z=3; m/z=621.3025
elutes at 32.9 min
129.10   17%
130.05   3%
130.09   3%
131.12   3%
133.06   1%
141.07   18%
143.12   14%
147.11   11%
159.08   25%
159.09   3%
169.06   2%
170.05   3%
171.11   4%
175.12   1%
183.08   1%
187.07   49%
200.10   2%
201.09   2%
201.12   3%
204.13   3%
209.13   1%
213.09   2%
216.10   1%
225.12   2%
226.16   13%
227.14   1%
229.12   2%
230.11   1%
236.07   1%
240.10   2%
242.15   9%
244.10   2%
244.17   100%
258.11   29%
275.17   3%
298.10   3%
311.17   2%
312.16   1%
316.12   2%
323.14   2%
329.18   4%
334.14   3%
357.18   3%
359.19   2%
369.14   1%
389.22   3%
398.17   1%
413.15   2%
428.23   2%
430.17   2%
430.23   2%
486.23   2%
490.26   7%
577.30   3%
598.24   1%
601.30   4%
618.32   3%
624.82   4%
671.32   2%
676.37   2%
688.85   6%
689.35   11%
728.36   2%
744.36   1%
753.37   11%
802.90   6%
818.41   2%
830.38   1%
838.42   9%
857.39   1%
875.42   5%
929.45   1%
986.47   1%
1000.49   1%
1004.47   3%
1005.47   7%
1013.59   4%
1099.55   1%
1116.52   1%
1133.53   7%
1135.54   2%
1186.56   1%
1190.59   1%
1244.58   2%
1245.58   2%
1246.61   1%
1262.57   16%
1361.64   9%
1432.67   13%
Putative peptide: GEAVEQGTREEVFADPK
How sure: very high, 99%
Modified residues: none
Chemical formula: C79H124N22O30
Explained intensity: 66%
Backbone bonds with an ion: 11 of 16
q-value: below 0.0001
Source protein: ABC transporter related protein (Pden_1667, A1B2M0)
Measured neutral mass: 1860.886 Da
Order not fixed by the main ion series: G1-E2, G7-E11
Annotation:
147.11: y1
244.17: y2
359.19: y3
430.23: y4
577.30: y5
676.37: y6
624.82: y11 2+
688.85: y12 2+
753.37: y13 2+
802.90: y14 2+
838.42: y15 2+
187.07: b2
258.11: b3
357.18: b4
1432.67: b13
129.10: y1-H2O
130.09: y1-NH3
226.16: y2-H2O
227.14: y2-NH3
744.36: y13-H2O 2+
169.06: b2-H2O
240.10: b3-H2O
159.08: a2
230.11: a3
329.18: a4
143.12: internal-AV-CO
171.11: internal-AV
183.08: internal-EA-H2O
201.09: internal-EA
201.12: internal-VE-CO
213.09: internal-DP
229.12: internal-VE
334.14: internal-FAD
Likely also present: LQWDQGEEGEAQTNAGK, 3+, precursor 620.95. Ions: y2 204.13, b2 242.15, y3 275.17, y4 389.22, b3 428.23, y5 490.26, y6 618.32, y7 689.35, y9 875.42, y10 1004.47

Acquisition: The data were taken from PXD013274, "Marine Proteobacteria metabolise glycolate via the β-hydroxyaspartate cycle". The sample material stems from Paracoccus denitrificans PD1222. The sample: strain: PD1222; material: cells; time: mid-exponential phase; extract: SDS lysate, tryptic peptides (SP3). The peptides result from digestion with trypsin. Instrument of acquisition: Q Exactive.